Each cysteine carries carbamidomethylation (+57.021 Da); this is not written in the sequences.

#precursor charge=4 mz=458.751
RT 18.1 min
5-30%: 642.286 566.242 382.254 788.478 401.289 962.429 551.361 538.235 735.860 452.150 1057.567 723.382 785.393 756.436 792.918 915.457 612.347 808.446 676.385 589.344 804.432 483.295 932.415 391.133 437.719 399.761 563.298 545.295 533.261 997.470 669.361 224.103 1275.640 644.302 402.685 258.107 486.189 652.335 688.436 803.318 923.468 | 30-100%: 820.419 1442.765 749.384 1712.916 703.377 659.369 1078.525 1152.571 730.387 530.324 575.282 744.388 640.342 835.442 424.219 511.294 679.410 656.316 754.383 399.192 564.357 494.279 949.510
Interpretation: TGRPVENENQRPPLPK (confidence 90%)
Mods: none; Explained intensity: 15%; Bonds covered: 5 of 15; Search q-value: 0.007; Stretches of unproven order: T1-V5, E8-N9, Q10-R11, P12-K16
Explained peaks: 494.279 is b5-NH3, 511.294 is b5, 551.361 is y5, 612.347 is a6, 640.342 is b6, 652.335 is y11-H2O(2+), 754.383 is b7, 997.470 is b9, 1712.916 is y15-H2O

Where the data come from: Proteolysis was carried out with trypsin. MS/MS acquired on timsTOF Pro.